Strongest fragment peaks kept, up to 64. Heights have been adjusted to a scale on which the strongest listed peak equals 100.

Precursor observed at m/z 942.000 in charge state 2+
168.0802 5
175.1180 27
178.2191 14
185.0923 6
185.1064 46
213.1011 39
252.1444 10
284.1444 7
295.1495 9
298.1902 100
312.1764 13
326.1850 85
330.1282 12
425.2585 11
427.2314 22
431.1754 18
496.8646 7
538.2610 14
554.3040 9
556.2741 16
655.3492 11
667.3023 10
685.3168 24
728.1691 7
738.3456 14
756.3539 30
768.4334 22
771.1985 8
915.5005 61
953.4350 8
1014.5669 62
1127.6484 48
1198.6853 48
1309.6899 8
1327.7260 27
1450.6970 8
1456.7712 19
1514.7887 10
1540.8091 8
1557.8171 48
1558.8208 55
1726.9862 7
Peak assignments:
m/z 175.1180: y1
m/z 312.1764: y2
m/z 425.2585: y3
m/z 554.3040: y4
m/z 655.3492: y5
m/z 768.4334: y6
m/z 915.5005: y7
m/z 1014.5669: y8
m/z 1127.6484: y9
m/z 1198.6853: y10
m/z 1327.7260: y11
m/z 1456.7712: y12
m/z 1557.8171: y13
m/z 326.1850: b2
m/z 427.2314: b3
m/z 556.2741: b4
m/z 685.3168: b5
m/z 756.3539: b6
m/z 295.1495: y2-17
m/z 538.2610: b4-18
m/z 667.3023: b5-18
m/z 738.3456: b6-18
m/z 298.1902: a2
m/z 330.1282: internal EEA
m/z 431.1754: internal TEEA
m/z 1558.8208: y13 isotope
What it could be:
1) (+26)-IWTEEAIVFITELHR - 80%

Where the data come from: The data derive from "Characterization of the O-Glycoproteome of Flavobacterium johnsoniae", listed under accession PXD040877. The specimen is from Flavobacterium johnsoniae UW101. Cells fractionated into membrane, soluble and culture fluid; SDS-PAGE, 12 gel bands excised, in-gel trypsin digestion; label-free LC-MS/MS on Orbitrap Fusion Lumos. The digestion used trypsin. MS instrument: Orbitrap Fusion Lumos.